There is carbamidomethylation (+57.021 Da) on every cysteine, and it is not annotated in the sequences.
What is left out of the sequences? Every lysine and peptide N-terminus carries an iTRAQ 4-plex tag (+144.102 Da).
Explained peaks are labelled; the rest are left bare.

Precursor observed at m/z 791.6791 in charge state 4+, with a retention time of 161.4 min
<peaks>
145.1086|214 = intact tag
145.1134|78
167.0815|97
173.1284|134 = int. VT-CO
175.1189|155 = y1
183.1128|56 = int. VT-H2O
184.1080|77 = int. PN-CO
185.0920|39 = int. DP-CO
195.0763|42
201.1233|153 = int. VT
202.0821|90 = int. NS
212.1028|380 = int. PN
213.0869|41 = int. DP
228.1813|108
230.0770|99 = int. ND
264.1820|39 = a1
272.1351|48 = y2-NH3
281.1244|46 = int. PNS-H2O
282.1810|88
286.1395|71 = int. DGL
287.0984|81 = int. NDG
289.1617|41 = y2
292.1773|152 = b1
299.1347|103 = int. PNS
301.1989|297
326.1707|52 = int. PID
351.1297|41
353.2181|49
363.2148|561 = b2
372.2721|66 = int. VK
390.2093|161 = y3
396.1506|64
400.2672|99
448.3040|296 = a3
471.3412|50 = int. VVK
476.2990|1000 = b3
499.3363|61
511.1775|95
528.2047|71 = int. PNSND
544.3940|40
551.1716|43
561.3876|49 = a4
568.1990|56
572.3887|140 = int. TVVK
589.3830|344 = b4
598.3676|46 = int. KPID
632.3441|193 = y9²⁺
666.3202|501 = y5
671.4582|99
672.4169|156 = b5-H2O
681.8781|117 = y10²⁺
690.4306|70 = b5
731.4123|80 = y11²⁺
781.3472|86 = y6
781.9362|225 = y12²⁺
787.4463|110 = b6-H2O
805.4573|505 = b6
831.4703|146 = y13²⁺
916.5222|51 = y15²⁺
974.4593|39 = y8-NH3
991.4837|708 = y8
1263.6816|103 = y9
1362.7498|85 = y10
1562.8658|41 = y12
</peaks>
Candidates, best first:
* FAILTDPNSNDGLVTVVKPIDFETNR (prob. 0.99)
PTMs: only the fixed ones; Matched intensity: 86%; Protein match: Cadherin-2 (Cdh2, P15116); Protein's organism: Mus musculus; Neutral mass: 3162.687 Da; Order not shown by the fragments: P7-D11, G12-L13, P19-I20, F22-E23

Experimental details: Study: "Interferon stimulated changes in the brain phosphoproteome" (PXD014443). The origin of the sample is Mus musculus. Proteins were digested with trypsin. The peptides were measured on Q Exactive.